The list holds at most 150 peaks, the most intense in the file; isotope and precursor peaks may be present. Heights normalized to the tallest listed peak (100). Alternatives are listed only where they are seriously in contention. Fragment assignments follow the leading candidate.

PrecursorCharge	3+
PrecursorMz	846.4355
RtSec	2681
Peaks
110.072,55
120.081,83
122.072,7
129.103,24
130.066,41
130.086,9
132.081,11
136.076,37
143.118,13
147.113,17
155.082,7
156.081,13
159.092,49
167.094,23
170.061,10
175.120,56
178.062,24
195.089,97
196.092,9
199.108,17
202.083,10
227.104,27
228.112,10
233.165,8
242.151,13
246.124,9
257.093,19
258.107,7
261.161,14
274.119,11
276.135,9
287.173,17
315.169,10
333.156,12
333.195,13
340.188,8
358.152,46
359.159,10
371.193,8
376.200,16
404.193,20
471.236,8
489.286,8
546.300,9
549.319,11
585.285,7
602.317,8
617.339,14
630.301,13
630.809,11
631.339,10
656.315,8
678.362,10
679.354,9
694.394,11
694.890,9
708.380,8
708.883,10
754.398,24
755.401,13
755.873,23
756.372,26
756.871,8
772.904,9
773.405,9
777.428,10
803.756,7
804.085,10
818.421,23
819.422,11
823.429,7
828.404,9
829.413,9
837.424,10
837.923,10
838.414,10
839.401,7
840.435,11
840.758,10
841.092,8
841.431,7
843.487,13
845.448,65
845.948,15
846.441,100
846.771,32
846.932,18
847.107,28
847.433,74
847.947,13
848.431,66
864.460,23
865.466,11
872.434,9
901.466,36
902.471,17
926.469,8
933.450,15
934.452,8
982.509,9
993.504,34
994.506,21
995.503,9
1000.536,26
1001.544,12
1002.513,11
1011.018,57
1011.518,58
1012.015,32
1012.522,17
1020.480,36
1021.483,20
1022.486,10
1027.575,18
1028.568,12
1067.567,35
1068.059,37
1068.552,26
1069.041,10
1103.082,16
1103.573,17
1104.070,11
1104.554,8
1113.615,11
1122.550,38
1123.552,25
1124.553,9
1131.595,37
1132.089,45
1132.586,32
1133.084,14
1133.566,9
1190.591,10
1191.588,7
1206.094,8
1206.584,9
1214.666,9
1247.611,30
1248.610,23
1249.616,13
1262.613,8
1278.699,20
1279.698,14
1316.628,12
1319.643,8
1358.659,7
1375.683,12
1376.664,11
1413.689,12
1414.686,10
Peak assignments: y1 +R = 175.120, y4 +QFV = 549.319, y5 +E = 678.362, y6 +V = 777.428, y7 +S = 864.460, y8 +E = 993.504, y9 +E = 1122.550, y10++ +H = 630.301, y11 +G = 1316.628, y12 +P = 1413.689, y13++ +P = 755.873, y17++ = 982.509, y18++ +G = 1011.018, y19++ +I = 1067.567, y20++ +A = 1103.082, y21++ +G = 1131.595, y22+++ +F = 803.756, b3 +AGF = 276.135, b4 +G = 333.156, b5 +A = 404.193, b9 = 843.487, b11 +PS = 1027.575, b14 +PPG = 1278.699, b15++ +H = 708.380, b16++ +E = 772.904, b17++ +E = 837.424, y15-NH3++ = 839.401, y18-NH3++ = 1002.513, b14-NH3++ = 631.339, b18-NH3++ = 872.434, a5 = 376.200, parent-H2O+++ = 840.435, parent-NH3+++ = 840.758, parent+++ = 846.441, int PG = 155.082, int GH-CO = 167.094, int GH = 195.089, int GAI = 242.151, int EQ = 258.107, imm. H = 110.072, imm. F = 120.081, int GH M+1 = 196.092, y10++ M+1 = 630.809, b15++ M+1 = 708.883, y13++ M+1 = 756.372, y13++ M+2 = 756.871, b16++ M+1 = 773.405, y22+++ M+1 = 804.085, b17++ M+1 = 837.923, parent-NH3+++ M+1 = 841.092, parent-NH3+++ M+2 = 841.431, parent+++ M+1 = 846.771, parent+++ M+2 = 847.107, parent+++ M+3 = 847.433, y7 M+1 = 865.466, y8 M+1 = 994.506, y8 M+2 = 995.503, y18++ M+1 = 1011.518, y18++ M+2 = 1012.015, y18++ M+3 = 1012.522, y19++ M+1 = 1068.059, y19++ M+2 = 1068.552, y9 M+1 = 1123.552, y9 M+2 = 1124.553, y21++ M+1 = 1132.089, y21++ M+2 = 1132.586, y21++ M+3 = 1133.084, b14 M+1 = 1279.698, y12 M+1 = 1414.686
Shortlist:
#1 AGFGAIGLRPSPPGHEESVEQFVR | 99%
PTMs: none; Theoretical neutral mass: 2536.2823 Da; Bond coverage: 18 of 23; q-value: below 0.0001; Measured neutral mass: 2536.285 Da; Order not fixed by the main ion series: A1-G2, L8-R9, P10-S11, Q21-V23

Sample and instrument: Proteins were cut into peptides with trypsin. Fragmentation type: HCD.